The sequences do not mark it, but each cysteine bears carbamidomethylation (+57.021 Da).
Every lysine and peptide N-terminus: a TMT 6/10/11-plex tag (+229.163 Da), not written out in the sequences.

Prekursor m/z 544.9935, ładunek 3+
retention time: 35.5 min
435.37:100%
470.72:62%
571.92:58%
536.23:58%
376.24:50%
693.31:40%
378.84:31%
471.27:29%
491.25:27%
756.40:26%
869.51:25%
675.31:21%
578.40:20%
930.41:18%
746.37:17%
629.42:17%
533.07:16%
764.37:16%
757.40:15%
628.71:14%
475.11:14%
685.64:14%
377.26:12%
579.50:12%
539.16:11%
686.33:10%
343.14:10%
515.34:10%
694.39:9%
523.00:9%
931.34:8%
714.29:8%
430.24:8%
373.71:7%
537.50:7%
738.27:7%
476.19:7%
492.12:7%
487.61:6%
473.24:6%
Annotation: 376.24 y1 +K; 491.25 y2 +D; 578.40 y3 +S; 693.31 y4 +D; 764.37 y5 +A; 475.11 y7^2+ +AI; 343.14 b1 +L; 756.40 b5; 378.84 b5^2+; 869.51 b6 +I; 435.37 b6^2+; 470.72 b7^2+ +A; 571.92 b9^2+ +DS; 629.42 b10^2+ +D; 473.24 y2-H2O; 675.31 y4-H2O; 746.37 y5-H2O; 373.71 y5-H2O^2+; 430.24 y6-H2O^2+; 539.16 precursor-H2O^3+; 377.26 y1 M+1; 492.12 y2 M+1; 694.39 y4 M+1; 757.40 b5 M+1
Putative peptide: LTQIAIADSDK (confidence 0.99)
Calculated monoisotopic mass: 1631.9500 Da
Cleavages seen: 8 of 10
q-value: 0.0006
Protein match: Periplasmic pH-dependent serine endoprotease DegQ (degQ, P39099)
Species: Escherichia coli
Neutral mass: 1631.959 Da
Residues whose order the peaks leave open: T2-I4

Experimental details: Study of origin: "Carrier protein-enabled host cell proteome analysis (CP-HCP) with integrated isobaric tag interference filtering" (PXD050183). The sample was prepared from Escherichia coli. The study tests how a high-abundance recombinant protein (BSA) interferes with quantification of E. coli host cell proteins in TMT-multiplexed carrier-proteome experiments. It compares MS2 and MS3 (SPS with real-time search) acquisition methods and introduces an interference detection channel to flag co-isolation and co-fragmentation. Recorded for this sample: strain: DH5-alpha; material: cell lysate digest; medium: LB broth. Proteolysis: trypsin. Note that the data were acquired on Orbitrap Fusion with CID fragmentation. Fragment tolerance: 0.5 m/z.